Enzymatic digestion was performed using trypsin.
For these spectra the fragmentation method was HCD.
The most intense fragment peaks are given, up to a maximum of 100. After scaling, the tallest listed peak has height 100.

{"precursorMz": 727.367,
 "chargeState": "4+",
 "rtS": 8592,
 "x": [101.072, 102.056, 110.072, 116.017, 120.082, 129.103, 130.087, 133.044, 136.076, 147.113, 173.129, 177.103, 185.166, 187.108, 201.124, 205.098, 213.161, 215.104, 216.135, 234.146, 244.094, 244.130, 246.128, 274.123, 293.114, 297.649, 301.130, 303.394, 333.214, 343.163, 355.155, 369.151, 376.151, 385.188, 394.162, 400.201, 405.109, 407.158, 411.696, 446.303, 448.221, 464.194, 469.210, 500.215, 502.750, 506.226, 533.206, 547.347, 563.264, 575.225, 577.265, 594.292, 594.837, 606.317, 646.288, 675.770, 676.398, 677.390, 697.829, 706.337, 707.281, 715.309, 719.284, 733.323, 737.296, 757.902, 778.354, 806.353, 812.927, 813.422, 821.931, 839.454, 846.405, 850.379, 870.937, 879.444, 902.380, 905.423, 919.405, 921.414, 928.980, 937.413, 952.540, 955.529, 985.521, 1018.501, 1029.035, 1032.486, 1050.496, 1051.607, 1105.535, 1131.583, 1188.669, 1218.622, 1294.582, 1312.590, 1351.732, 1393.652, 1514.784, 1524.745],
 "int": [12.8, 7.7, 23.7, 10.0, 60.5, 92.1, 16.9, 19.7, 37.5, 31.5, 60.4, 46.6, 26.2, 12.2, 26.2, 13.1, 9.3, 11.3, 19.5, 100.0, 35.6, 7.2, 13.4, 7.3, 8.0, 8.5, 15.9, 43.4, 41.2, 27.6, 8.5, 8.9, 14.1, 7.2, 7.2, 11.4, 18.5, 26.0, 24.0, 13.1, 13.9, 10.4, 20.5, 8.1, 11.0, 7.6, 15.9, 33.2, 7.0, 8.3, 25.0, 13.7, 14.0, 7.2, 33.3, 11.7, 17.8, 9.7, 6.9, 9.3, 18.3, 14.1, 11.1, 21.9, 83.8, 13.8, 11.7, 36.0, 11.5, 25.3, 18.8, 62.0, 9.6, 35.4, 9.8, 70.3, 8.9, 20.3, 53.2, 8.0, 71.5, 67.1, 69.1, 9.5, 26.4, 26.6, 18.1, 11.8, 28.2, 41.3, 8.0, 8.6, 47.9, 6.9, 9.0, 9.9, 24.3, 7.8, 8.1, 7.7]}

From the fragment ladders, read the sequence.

Neutral mass 2905.439 Da (precursor m/z 727.367, 4+).

The y ions, taken from the C-terminus, build up from water plus a proton (19.018):
y1 147.113: +128.095 = K
y2 234.146: +87.033 = S
y3 333.214: +99.068 = V
y4 446.303: +113.089 = L/I
y5 547.347: +101.044 = T
y7 839.454: +292.107 = a gap, perhaps E + Y
y8 952.540: +113.086 = L/I
y9 1051.607: +99.067 = V
y10 1188.669: +137.062 = H
y11 1351.732: +163.063 = Y
y12 1514.784: +163.052 = Y
Step from the final y ion to the whole peptide (MH+): 1391.66 = a gap, not read here

Series: b; read from: N-terminus; start: a proton (1.007):
b2 205.098: +204.091 = a gap, perhaps F + G
b4 448.221: +243.123 = a gap, perhaps D + K, or R + S
b5 577.265: +129.044 = E
b6 737.296: +160.031 = C(+57.02)
b7 850.379: +113.083 = L/I
b8 937.413: +87.034 = S
b9 1050.496: +113.083 = L/I

From b 1050.496, y 1514.784 and the neutral mass: 342.17 = a gap, perhaps R + W

Sequence with mass gaps: [204.091 Da][243.123 Da]EC[Carbamidomethyl]LSL[342.17 Da]YYHVL[292.107 Da]TLVSK. Each L may be isoleucine.

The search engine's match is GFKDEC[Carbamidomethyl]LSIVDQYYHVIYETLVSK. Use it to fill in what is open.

204.091 = GF (calculated 204.090)
243.123 = KD (calculated 243.122)
342.17 = VDQ (calculated 342.154)
292.107 = YE (calculated 292.106)
The whole peptide comes to 2905.421 Da, against 2905.439 measured.

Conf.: near certain, 99%
What each peak is: imm(Q) = 101.072, imm(E) = 102.056, imm(H) = 110.072, imm(F) = 120.082, y1-H2O = 129.103, y1-NH3 = 130.087, imm(C(cam)) = 133.044, imm(Y) = 136.076, y1 = 147.113, LS-CO internal = 173.129, a2 = 177.103, IV-CO internal = 185.166, VS internal = 187.108, LS internal = 201.124, b2 = 205.098, IV internal = 213.161, VD internal = 215.104, y2-H2O = 216.135, y2 = 234.146, DQ internal = 244.094, KD internal = 244.130, C[Carbamidomethyl]L-CO internal = 246.128, C[Carbamidomethyl]L internal = 274.123, YE internal = 293.114, YH internal = 301.130, y3 = 333.214, VDQ internal = 343.163, b6 2+ = 369.151, YET-H2O internal = 376.151, YET internal = 394.162, YHV internal = 400.201, DEC[Carbamidomethyl] internal = 405.109, DQY internal = 407.158, y4 = 446.303, b4 = 448.221, YYH internal = 464.194, b8 2+ = 469.210, VDQY internal = 506.226, KDEC[Carbamidomethyl] internal = 533.206, y5 = 547.347, YYHV internal = 563.264, b5 = 577.265, y10 2+ = 594.837, b6-H2O = 719.284, b6 = 737.296, y12 2+ = 757.902, y13-H2O 2+ = 812.927, y13-NH3 2+ = 813.422, y13 2+ = 821.931, y7 = 839.454, b7 = 850.379, y14-NH3 2+ = 870.937, y14 2+ = 879.444, b8-H2O = 919.405, y15 2+ = 928.980, b8 = 937.413, y8 = 952.540, y16 2+ = 985.521, y17 2+ = 1029.035, b9-H2O = 1032.486, b9 = 1050.496, y9 = 1051.607, y10 = 1188.669, y11 = 1351.732, y12 = 1514.784